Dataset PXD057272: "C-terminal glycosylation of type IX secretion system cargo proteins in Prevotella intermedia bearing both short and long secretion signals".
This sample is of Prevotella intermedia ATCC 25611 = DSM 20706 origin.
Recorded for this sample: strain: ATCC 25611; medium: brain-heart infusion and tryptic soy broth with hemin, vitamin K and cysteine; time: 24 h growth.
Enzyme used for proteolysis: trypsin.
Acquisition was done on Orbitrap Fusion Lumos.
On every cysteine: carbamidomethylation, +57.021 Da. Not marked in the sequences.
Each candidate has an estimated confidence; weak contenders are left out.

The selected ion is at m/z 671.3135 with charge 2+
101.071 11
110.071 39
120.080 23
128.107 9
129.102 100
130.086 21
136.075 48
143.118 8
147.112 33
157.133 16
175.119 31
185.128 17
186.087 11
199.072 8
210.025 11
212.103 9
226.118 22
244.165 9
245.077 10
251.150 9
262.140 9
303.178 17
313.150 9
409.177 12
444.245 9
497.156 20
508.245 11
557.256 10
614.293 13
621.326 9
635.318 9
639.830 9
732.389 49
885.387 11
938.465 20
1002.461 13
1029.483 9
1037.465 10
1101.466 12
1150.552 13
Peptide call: NPQSFM[+15.9949]IVM[+15.9949]DK (very high, 99%)
PTMs: oxidation on M6 and oxidation on M9
Elemental formula: C57H92N14O19S2
Precursor mass error: +1.5 ppm
Intensity explained: 43%
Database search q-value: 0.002
Stretches of unproven order: S4-M6
Ion assignments:
101.071 11 Imm-Q
110.071 39 ?
120.080 23 Imm-F
128.107 9 ?
129.102 100 y1-H2O
130.086 21 y1-NH3
136.075 48 ?
143.118 8 ?
147.112 33 y1
157.133 16 ?
175.119 31 ?
185.128 17 ?
186.087 11 ?
199.072 8 ?
210.025 11 ?
212.103 9 b2
226.118 22 ?
244.165 9 ?
245.077 10 ?
251.150 9 ?
262.140 9 y2
303.178 17 ?
313.150 9 PQS internal
409.177 12 y3
444.245 9 y4-CH4SO
497.156 20 ?
508.245 11 y4
557.256 10 y9-NH3²⁺
614.293 13 y10²⁺
621.326 9 y5
635.318 9 ?
639.830 9 ?
732.389 49 ?
885.387 11 ?
938.465 20 y8-CH4SO
1002.461 13 y8
1029.483 9 ?
1037.465 10 ?
1101.466 12 ?
1150.552 13 ?